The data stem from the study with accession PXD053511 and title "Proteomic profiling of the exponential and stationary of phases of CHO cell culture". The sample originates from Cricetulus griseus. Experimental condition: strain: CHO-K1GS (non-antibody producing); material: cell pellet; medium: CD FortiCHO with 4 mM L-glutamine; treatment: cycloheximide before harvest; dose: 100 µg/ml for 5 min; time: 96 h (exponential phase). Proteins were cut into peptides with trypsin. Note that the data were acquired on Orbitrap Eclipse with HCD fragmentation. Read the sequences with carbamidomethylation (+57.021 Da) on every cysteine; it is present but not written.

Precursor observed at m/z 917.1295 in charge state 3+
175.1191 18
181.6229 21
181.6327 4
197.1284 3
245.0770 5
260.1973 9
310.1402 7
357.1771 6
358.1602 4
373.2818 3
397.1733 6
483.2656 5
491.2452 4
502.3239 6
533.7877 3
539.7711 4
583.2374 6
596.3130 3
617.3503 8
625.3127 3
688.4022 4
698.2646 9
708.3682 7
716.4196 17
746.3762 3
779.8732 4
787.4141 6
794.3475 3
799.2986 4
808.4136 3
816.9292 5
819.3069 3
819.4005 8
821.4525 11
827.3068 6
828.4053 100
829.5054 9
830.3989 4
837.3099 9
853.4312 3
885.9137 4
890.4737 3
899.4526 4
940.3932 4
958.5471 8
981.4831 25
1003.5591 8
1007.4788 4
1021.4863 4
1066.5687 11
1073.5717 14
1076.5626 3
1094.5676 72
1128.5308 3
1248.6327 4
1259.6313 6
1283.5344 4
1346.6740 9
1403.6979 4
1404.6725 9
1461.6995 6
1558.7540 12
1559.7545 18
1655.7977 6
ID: AGLDITHICLPPDSGEDEIVDEILK
Reliability: confident, 99%
Theoretical neutral mass: 2748.3528 Da; Matched intensity: 71%; Bond coverage: 17 of 24; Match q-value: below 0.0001; From protein: Monofunctional C1-tetrahydrofolate synthase, mitochondrial (Mthfd1l, G3GU10); Taxon: Cricetulus griseus; Observed mass: 2748.367 Da; Order not shown by the fragments: A1-D4, I5-H7, G15-E16, L24-K25
Explained peaks:
260.1973	y2
373.2818	y3
502.3239	y4
617.3503	y5
716.4196	y6
829.5054	y7
958.5471	y8
1073.5717	y9
1259.6313	y11
1346.6740	y12
1461.6995	y13
1558.7540	y14
779.8732	y14^2+
1655.7977	y15
828.4053	y15^2+
357.1771	b4
708.3682	b7
821.4525	b8
981.4831	b9
491.2452	b9^2+
1094.5676	b10
596.3130	b11^2+
1403.6979	b13
819.4005	y15-18^2+
1076.5626	b10-18
1066.5687	a10
245.0770	ED internal
310.1402	PPD internal
358.1602	DEI internal
397.1733	PPDS internal
583.2374	PPDSGE internal
1559.7545	y14 13C